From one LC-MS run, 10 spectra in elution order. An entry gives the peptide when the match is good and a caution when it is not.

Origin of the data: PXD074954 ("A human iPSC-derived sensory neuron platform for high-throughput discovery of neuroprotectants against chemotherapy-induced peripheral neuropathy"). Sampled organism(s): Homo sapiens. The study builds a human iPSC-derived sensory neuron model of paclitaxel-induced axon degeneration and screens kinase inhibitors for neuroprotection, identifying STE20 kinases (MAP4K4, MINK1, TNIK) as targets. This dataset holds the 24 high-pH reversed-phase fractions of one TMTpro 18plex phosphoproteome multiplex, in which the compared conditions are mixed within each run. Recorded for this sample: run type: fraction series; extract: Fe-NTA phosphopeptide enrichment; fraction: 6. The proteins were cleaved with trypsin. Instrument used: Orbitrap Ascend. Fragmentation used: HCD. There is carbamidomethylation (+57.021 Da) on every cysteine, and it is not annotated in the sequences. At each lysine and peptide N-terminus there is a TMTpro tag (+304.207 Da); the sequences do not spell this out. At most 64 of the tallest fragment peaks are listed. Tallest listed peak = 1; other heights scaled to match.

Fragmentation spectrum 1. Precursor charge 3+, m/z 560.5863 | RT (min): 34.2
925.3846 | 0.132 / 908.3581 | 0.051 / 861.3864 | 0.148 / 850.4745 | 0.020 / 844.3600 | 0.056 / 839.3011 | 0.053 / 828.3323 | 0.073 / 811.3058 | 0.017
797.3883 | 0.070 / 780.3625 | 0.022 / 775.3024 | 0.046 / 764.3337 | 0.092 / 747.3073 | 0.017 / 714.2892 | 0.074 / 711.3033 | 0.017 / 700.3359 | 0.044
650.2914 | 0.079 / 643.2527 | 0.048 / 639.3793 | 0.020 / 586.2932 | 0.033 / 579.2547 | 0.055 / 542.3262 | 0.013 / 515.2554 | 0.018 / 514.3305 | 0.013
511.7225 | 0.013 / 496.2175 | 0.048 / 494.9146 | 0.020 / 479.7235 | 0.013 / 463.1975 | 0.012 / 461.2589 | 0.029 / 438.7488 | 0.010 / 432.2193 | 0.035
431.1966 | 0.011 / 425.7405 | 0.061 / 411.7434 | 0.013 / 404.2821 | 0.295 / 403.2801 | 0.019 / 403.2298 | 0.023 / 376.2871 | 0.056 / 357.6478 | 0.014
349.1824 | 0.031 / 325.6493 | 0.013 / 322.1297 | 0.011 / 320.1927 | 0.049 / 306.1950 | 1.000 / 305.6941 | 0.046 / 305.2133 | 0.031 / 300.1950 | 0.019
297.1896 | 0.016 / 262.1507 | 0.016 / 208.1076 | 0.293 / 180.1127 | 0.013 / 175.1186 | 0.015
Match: VSS(+79.97)PPNAM(+15.99)M(+15.99)SSR - 80%; VS(+79.97)SPPNAM(+15.99)M(+15.99)SSR - 20%
The peaks do not settle the modification site.
Protein's organism: Homo sapiens
Fragment assignments (best match):
175.12: y1
262.15: y2
349.18: y3
496.22: y4
643.25: y5
322.13: y5++
714.29: y6
357.65: y6++
828.33: y7
925.38: y8
463.20: y8++
511.72: y9++
404.28: b1
432.22: y4-CH4SO
579.25: y5-CH4SO
650.29: y6-CH4SO
325.65: y6-CH4SO++
764.33: y7-CH4SO
811.31: y7-NH3
861.39: y8-CH4SO
908.36: y8-NH3
431.20: y8-CH4SO++
479.72: y9-CH4SO++
376.29: a1
305.21: whole tag

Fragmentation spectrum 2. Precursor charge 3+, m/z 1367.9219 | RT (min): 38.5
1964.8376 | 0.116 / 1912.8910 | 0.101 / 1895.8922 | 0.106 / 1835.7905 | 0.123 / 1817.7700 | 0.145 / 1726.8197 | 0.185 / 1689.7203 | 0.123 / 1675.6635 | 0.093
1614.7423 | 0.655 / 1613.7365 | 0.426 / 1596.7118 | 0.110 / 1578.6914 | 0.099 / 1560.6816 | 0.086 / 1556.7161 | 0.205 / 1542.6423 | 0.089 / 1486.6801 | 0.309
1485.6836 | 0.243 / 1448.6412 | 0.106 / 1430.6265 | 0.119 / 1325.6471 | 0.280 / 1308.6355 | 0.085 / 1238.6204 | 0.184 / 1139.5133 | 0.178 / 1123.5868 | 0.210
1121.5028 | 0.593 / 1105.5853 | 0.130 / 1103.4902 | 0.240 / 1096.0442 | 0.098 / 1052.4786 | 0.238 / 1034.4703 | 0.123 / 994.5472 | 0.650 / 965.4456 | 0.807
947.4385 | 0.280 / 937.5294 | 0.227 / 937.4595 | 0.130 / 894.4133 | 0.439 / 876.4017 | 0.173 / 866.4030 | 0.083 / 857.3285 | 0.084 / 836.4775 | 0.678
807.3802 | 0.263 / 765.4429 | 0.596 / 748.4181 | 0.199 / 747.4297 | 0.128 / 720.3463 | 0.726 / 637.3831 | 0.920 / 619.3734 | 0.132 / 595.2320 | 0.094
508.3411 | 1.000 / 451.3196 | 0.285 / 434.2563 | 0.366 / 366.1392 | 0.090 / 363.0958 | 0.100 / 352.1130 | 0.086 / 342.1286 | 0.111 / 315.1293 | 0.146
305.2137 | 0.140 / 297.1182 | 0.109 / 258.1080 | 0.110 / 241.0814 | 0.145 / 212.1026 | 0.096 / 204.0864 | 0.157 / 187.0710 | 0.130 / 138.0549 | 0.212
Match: EGGGDSSASSPT(+79.97)EEEQEQGEIGACSDEGTAQEGK - 75%; EGGGDSSASS(+79.97)PTEEEQEQGEIGACSDEGTAQEGK - 25%
The peaks do not settle the modification site.
Protein's organism: Homo sapiens
Fragment assignments (best match):
451.32: y1
508.34: y2
637.38: y3
765.44: y4
836.48: y5
937.53: y6
994.55: y7
1123.59: y8
1238.62: y9
1325.65: y10
1485.68: y11
1556.72: y12
1613.74: y13
1726.82: y14
1912.89: y16
434.26: b1
720.35: b5
807.38: b6
894.41: b7
965.45: b8
1052.48: b9
1139.51: b10
1675.66: b14
619.37: y3-H2O
747.43: y4-H2O
748.42: y4-NH3
1105.59: y8-H2O
1596.71: y13-NH3
876.40: b7-H2O
947.44: b8-H2O
1034.47: b9-H2O
1121.50: b10-H2O
1448.64: b13-H3PO4
937.46: a8
187.07: GE internal
258.11: EQ internal
297.12: EQG-H2O internal
315.13: EQG internal
363.10: CSD internal
305.21: whole tag
1486.68: y11 13C
1614.74: y13 13C

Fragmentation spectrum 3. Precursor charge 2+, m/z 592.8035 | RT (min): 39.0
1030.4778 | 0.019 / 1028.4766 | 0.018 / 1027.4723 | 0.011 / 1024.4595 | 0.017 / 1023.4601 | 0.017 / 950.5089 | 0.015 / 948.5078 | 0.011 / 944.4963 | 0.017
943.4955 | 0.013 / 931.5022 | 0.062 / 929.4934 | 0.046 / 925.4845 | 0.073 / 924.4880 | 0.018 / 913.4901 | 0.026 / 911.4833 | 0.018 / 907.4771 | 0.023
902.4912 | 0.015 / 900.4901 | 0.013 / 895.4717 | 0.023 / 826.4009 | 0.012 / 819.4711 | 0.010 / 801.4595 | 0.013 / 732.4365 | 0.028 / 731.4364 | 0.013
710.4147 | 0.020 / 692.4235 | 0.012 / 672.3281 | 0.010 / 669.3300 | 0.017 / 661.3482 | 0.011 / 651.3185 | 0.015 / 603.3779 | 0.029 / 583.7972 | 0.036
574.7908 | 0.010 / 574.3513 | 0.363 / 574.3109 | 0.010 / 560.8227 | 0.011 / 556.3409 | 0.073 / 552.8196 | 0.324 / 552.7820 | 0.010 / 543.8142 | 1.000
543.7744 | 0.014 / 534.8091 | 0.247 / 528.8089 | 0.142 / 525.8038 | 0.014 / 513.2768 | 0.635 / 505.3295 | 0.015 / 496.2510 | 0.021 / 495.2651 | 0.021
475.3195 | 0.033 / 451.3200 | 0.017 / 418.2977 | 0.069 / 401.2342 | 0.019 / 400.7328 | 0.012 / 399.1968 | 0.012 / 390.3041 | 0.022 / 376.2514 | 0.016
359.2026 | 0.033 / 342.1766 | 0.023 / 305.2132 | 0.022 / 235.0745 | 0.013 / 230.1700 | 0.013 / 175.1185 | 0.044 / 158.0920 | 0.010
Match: LSS(+79.97)PGPSR - 98%
Modifications: phosphorylation on S3; Explained intensity: 60%; Protein's organism: Homo sapiens; Stretches of unproven order: P4-G5, P6-S7
Fragment assignments:
175.12: y1
359.20: y3
513.28: y5
418.30: b1
505.33: b2
672.33: b3
826.40: b5
158.09: y1-NH3
342.18: y3-NH3
399.20: y4-NH3
495.27: y5-H2O
496.25: y5-NH3
669.33: y7-H3PO4
574.35: b3-H3PO4
390.30: a1
543.81: prec-H3PO4++
583.80: prec-H2O++
305.21: whole tag

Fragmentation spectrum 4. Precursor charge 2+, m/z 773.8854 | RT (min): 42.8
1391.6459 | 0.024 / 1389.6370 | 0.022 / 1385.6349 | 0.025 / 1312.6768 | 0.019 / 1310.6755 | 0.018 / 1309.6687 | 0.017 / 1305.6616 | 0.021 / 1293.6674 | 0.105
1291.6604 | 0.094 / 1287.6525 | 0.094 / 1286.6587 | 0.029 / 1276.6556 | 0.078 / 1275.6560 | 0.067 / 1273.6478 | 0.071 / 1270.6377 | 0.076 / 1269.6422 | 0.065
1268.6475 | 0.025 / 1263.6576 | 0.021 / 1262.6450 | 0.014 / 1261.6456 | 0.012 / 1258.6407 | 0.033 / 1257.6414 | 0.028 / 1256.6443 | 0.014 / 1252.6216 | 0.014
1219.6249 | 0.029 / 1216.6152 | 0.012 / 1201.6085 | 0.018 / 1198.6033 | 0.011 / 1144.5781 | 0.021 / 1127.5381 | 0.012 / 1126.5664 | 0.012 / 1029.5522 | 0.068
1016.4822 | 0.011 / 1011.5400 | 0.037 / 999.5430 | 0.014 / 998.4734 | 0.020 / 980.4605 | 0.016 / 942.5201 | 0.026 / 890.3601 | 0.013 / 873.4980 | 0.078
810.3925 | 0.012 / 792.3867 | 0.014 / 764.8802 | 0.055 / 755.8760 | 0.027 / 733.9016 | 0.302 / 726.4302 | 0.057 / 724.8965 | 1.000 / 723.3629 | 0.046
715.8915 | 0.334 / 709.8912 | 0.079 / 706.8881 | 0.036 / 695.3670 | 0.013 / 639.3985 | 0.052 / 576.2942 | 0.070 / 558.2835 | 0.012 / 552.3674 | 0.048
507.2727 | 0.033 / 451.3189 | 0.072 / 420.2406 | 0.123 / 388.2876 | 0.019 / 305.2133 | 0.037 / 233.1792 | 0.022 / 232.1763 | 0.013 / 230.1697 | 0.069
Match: DSS(+79.97)FSSTK - 98%
Modifications: phosphorylation on S3; Explained intensity: 46%; Protein's organism: Homo sapiens; Stretches of unproven order: none
Fragment assignments:
451.32: y1
552.37: y2
639.40: y3
726.43: y4
873.50: y5
1127.54: y7
420.24: b1
507.27: b2
942.52: y6-H3PO4
1029.55: y7-H3PO4
576.29: b3-H3PO4
723.36: b4-H3PO4
810.39: b5-H3PO4
890.36: b5-H2O
998.47: b7-H3PO4
724.90: prec-H3PO4++
764.88: prec-H2O++
305.21: whole tag

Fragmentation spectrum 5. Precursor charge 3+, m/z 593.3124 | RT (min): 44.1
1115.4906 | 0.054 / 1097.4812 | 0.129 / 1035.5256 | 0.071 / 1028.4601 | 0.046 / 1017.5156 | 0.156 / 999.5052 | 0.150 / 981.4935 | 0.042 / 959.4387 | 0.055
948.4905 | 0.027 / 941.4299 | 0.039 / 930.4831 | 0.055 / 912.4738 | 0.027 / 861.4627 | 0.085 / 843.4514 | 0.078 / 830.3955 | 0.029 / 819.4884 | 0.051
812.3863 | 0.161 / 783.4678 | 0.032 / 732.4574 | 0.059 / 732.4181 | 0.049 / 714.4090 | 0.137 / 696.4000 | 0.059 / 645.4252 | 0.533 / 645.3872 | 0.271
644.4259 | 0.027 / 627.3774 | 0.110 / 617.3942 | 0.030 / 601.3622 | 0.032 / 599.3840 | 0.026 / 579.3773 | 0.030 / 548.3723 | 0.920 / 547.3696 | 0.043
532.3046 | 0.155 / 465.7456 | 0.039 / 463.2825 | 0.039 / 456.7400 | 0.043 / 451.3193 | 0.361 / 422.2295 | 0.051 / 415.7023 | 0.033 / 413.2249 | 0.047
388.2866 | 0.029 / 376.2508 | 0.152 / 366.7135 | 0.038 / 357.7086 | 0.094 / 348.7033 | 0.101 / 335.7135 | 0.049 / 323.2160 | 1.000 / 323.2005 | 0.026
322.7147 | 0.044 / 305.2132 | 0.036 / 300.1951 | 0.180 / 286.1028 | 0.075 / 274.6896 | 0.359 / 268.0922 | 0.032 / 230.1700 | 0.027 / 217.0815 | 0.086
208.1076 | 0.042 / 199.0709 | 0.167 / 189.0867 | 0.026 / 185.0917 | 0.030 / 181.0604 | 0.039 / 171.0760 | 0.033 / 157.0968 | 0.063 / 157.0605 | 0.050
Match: ASS(+79.97)LSESSPPK - 98%
Modifications: phosphorylation on S3; Explained intensity: 69%; Protein's organism: Homo sapiens; Stretches of unproven order: S3-S5
Fragment assignments:
451.32: y1
548.37: y2
274.69: y2++
645.43: y3
323.22: y3++
732.46: y4
819.49: y5
376.25: b1
463.28: b2
830.40: b5
959.44: b6
532.30: b3-H3PO4
645.39: b4-H3PO4
732.42: b5-H3PO4
812.39: b5-H2O
861.46: b6-H3PO4
941.43: b6-H2O
948.49: b7-H3PO4
1028.46: b7-H2O
1035.53: b8-H3PO4
1115.49: b8-H2O
157.10: SP-CO internal
185.09: SP internal
189.09: SE-CO internal
199.07: SE-H2O internal
217.08: SE internal
305.21: whole tag

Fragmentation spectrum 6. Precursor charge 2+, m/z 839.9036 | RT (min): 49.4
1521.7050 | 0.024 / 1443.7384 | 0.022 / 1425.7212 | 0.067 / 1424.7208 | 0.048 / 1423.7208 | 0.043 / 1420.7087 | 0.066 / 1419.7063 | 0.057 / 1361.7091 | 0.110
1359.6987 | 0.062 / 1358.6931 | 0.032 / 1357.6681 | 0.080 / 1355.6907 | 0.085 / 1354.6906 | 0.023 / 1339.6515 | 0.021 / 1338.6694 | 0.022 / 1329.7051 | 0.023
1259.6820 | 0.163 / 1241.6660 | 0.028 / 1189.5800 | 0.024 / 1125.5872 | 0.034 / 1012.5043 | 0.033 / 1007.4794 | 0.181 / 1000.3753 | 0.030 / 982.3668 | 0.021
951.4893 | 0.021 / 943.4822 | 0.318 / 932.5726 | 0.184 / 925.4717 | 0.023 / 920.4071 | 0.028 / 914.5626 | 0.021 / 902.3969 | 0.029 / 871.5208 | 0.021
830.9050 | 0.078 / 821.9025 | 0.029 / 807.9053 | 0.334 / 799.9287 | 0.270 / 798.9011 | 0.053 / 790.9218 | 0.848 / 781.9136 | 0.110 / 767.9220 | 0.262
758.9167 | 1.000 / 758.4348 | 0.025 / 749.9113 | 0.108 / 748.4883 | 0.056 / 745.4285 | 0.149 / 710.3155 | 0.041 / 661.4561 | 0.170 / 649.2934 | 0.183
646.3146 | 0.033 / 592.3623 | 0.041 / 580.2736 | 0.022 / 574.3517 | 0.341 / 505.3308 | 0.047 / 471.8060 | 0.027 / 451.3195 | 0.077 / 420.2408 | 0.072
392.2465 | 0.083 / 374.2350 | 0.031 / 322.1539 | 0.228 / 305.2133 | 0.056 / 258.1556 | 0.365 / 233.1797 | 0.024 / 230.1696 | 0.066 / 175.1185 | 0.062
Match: SLS(+79.97)PSLSSVDM(+15.99)R - 98%
Modifications: phosphorylation on S3 and oxidation on M11; Explained intensity: 47%; Protein's organism: Homo sapiens; Stretches of unproven order: P4-L6, S7-D10
Fragment assignments:
175.12: y1
322.15: y2
710.32: y6
1007.48: y9
392.25: b1
505.33: b2
1357.67: b10
258.16: y2-CH4SO
646.31: y6-CH4SO
943.48: y9-CH4SO
1189.58: y11-H3PO4
574.35: b3-H3PO4
758.43: b5-H3PO4
871.52: b6-H3PO4
951.49: b6-H2O
1259.68: b10-H3PO4
1339.65: b10-H2O
790.92: prec-H3PO4++
807.91: prec-CH4SO++
830.91: prec-H2O++
305.21: whole tag

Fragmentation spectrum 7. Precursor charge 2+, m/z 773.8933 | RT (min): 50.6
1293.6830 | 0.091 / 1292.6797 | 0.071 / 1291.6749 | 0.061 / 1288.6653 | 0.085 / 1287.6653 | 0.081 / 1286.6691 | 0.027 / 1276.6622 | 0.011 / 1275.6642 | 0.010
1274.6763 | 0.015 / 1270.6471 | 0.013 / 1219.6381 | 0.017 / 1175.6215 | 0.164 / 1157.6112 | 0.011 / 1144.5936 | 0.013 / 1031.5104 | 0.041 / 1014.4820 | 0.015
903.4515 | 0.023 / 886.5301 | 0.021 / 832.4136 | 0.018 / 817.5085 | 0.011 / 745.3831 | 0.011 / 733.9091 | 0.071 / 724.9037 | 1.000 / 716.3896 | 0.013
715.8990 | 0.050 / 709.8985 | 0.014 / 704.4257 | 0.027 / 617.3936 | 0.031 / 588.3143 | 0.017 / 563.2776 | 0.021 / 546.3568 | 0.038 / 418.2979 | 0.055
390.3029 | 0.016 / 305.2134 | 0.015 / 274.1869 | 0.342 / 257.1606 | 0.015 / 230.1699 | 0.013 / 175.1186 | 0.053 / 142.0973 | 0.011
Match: LQASLS(+79.97)SSDVR - 95%
Modifications: phosphorylation on S6; Explained intensity: 73%; Protein's organism: Homo sapiens; Stretches of unproven order: S7-D9
Fragment assignments:
175.12: y1
274.19: y2
563.28: y5
418.30: b1
546.36: b2
617.39: b3
704.43: b4
817.51: b5
257.16: y2-NH3
745.38: y7-H3PO4
832.41: y8-H3PO4
903.45: y9-H3PO4
1031.51: y10-H3PO4
886.53: b6-H3PO4
1175.62: b9-H3PO4
390.30: a1
724.90: prec-H3PO4++
305.21: whole tag

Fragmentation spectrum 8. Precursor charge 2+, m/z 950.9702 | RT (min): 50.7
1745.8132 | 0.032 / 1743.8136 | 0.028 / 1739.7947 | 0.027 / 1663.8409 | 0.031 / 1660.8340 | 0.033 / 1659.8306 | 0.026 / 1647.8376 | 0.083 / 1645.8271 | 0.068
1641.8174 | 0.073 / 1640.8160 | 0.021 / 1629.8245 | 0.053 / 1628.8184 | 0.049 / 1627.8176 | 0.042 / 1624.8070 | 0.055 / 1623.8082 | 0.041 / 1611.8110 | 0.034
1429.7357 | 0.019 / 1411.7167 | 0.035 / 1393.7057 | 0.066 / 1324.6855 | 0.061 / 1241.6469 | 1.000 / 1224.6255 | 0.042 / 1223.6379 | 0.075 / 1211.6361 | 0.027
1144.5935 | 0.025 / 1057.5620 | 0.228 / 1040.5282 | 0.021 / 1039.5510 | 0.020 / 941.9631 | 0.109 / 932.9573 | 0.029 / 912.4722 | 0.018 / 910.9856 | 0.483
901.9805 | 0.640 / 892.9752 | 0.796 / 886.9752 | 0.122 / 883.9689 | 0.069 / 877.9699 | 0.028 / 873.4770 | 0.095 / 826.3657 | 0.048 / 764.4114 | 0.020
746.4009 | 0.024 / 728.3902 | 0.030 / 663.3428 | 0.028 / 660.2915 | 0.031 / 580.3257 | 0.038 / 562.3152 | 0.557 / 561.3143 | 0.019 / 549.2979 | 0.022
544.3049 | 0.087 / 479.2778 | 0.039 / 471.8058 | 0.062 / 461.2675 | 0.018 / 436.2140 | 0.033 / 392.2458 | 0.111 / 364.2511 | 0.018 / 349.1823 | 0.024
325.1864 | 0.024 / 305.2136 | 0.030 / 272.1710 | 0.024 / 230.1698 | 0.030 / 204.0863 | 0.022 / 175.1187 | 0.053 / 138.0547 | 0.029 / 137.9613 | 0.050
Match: SST(+79.97)PSPSPLNLSSSR - 99%
Modifications: phosphorylation on T3; Explained intensity: 55%; Protein's organism: Homo sapiens; Stretches of unproven order: P6-S7, P8-L9
Fragment assignments:
175.12: y1
349.18: y3
436.21: y4
549.30: y5
663.34: y6
873.48: y8
1057.56: y10
1144.59: y11
1241.65: y12
392.25: b1
479.28: b2
660.29: b3
1039.55: y10-H2O
1040.53: y10-NH3
1223.64: y12-H2O
1224.63: y12-NH3
1324.69: y13-H3PO4
1411.72: y14-H3PO4
461.27: b2-H2O
562.32: b3-H3PO4
746.40: b5-H3PO4
826.37: b5-H2O
364.25: a1
901.98: prec-H3PO4++
941.96: prec-H2O++
325.19: PLN internal
305.21: whole tag

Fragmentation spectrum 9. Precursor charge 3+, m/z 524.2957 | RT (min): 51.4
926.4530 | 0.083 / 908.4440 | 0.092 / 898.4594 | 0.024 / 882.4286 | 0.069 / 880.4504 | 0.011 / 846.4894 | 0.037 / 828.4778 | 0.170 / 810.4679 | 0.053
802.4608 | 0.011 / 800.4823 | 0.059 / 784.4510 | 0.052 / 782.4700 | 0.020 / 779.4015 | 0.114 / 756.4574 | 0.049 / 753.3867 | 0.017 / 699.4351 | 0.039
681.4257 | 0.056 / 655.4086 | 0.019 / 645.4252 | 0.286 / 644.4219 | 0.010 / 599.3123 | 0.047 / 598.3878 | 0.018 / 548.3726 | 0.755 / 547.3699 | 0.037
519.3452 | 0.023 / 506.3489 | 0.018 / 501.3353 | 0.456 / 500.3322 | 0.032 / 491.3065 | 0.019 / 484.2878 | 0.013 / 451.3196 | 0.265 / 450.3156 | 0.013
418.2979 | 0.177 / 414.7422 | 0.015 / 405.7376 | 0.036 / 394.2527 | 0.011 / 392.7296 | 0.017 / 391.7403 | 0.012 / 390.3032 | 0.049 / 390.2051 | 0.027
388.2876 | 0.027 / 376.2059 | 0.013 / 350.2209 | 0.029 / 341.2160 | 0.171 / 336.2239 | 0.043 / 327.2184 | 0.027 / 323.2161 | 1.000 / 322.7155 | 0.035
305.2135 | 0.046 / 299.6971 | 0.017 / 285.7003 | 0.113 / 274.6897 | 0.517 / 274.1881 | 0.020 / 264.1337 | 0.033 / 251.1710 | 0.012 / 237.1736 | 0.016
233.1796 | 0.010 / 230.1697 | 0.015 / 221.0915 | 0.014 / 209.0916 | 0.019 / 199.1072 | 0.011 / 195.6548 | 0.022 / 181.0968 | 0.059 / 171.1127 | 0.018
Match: IT(+79.97)PTEPPK - 99%
Modifications: phosphorylation on T2; Explained intensity: 76%; Protein's organism: Homo sapiens; Stretches of unproven order: P3-E5
Fragment assignments:
451.32: y1
548.37: y2
274.69: y2++
645.43: y3
323.22: y3++
418.30: b1
599.31: b2
926.45: b5
756.46: y4-H2O
501.34: b2-H3PO4
598.39: b3-H3PO4
699.44: b4-H3PO4
779.40: b4-H2O
828.48: b5-H3PO4
908.44: b5-H2O
390.30: a1
898.46: a5
171.11: PT-CO internal
181.10: PT-H2O internal
199.11: PT internal
305.21: whole tag

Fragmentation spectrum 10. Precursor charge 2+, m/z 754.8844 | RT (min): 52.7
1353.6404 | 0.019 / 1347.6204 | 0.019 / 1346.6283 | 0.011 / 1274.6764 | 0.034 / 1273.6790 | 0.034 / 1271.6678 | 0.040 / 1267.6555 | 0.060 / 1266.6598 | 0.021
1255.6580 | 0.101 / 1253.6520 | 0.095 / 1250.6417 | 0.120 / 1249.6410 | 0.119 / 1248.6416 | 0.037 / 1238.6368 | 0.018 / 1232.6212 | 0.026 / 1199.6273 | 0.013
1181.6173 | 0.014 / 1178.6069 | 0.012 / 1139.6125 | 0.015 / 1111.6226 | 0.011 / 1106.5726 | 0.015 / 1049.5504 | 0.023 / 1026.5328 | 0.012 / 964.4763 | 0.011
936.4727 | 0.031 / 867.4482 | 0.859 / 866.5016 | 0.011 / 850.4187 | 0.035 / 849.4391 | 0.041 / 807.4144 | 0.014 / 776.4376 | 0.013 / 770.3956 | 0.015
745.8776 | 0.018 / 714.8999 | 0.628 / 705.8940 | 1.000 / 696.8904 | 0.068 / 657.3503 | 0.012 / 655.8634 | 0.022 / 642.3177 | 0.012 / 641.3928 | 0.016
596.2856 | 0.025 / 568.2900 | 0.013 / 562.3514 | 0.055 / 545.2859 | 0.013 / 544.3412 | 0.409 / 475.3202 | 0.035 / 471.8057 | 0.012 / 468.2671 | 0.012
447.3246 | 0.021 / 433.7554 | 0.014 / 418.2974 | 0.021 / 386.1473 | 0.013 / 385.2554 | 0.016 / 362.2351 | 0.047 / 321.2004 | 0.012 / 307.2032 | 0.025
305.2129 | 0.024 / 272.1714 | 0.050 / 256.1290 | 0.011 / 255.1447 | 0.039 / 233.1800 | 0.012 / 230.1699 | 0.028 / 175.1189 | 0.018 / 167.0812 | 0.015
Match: GLS(+79.97)PPQCLPR - 99%
Modifications: phosphorylation on S3; Explained intensity: 60%; Protein's organism: Homo sapiens; Stretches of unproven order: P5-Q6
Fragment assignments:
175.12: y1
272.17: y2
385.26: y3
545.29: y4
770.40: y6
867.45: y7
362.24: b1
475.32: b2
642.32: b3
964.48: b6
255.14: y2-NH3
850.42: y7-NH3
936.47: y8-H3PO4
1049.55: y9-H3PO4
544.34: b3-H3PO4
641.39: b4-H3PO4
866.50: b6-H3PO4
1026.53: b7-H3PO4
1139.61: b8-H3PO4
447.32: a2
705.89: prec-H3PO4++
745.88: prec-H2O++
386.15: PQC internal
596.29: PPQCL internal
305.21: whole tag